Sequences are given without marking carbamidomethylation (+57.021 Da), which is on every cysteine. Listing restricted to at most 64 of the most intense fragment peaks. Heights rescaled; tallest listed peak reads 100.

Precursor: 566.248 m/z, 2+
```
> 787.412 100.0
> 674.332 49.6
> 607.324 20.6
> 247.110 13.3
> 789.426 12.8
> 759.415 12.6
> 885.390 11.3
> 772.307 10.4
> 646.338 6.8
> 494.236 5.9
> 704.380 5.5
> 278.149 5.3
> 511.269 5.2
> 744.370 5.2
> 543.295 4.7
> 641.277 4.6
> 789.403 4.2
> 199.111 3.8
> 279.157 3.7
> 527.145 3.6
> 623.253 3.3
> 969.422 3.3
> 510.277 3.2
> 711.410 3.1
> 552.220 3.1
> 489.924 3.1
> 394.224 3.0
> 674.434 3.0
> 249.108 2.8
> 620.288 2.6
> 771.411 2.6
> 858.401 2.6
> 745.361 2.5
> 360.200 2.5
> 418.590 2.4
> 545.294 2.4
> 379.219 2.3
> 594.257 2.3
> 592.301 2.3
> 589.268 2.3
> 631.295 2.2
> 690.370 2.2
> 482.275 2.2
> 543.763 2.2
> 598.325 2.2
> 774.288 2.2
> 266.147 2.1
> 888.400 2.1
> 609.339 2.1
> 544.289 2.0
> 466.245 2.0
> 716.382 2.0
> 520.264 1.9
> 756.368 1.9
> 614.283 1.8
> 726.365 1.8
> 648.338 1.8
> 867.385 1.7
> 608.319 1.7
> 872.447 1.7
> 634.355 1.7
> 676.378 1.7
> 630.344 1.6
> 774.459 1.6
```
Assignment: T[Phospho]PPPPAMIPM 60%; alternatively none of these 40%
Precursor neutral mass: 1130.481 Da
Peak identities:
y(2) 247.110
internal PPA 266.147
b(3)-H3PO4 278.149
y(3) 360.200
b(6)-H3PO4 543.295
b(5)-H2O 552.220
internal PPPAMI 607.324
b(6)-H2O 623.253
b(6) 641.277
b(7)-H3PO4 674.332
y(7) 756.368
b(7) 772.307
b(8)-H3PO4 787.412
b(8)-H2O 867.385
b(8) 885.390

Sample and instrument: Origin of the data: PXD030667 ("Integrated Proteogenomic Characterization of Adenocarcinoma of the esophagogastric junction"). Sample from Homo sapiens. Cleavage enzyme: trypsin. The instrument used was autoflex.